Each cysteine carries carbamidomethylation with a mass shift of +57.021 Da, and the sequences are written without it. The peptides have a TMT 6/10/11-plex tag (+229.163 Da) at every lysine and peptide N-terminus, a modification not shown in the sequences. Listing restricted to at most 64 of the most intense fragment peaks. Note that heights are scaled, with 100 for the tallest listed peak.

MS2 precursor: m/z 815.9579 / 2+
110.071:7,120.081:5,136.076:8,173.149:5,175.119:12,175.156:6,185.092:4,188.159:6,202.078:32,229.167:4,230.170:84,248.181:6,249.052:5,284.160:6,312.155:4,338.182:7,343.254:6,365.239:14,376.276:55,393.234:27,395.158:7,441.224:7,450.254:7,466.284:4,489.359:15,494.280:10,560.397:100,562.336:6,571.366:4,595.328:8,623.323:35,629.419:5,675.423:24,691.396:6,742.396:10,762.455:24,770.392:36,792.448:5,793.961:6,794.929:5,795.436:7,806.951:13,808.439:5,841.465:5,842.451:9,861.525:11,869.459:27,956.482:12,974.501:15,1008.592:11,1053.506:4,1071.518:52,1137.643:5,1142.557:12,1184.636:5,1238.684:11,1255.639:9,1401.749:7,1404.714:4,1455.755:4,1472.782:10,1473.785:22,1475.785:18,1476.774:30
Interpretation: YTEFVSN(+0.98)AIK (99%)
Calculated monoisotopic mass: 1629.9020 Da
Precursor error: -0.4 ppm
Explained intensity: 66%
Bond coverage: 9 of 9
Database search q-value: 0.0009
Source protein: Alpha/beta fold hydrolase (EU348_03725, A0A411DIY7)
Location: 185-194
Neutral mass: 1629.901 Da
Residues whose order the peaks leave open: none
Ion assignments:
560.40: y3
230.17: whole tag
376.28: y1
1071.52: b7
770.39: b4
623.32: b3
393.23: b1
869.46: b5
762.46: y5
675.42: y4
489.36: y2
365.24: a1
806.95: p-H2O^2
1142.56: b8
1008.59: y7
861.53: y6
1238.68: y9
494.28: b2
742.40: a4
1255.64: b9
595.33: a3
136.08: Y immonium
841.47: a5
1137.64: y8
120.08: F immonium
466.28: a2
1053.51: b7-H2O

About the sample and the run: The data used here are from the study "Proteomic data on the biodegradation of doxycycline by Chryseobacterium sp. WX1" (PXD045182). The sample derives from Chryseobacterium sp. P567. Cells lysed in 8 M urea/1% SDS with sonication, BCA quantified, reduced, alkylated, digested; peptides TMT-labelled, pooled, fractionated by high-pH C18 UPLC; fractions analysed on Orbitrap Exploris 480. Recorded for this sample: strain: WX1; material: cells; time: 24 h; medium: doxycycline degradation medium. Proteolysis was carried out with trypsin. The mass spectrometer used was Orbitrap Exploris 480, with HCD as the fragmentation method.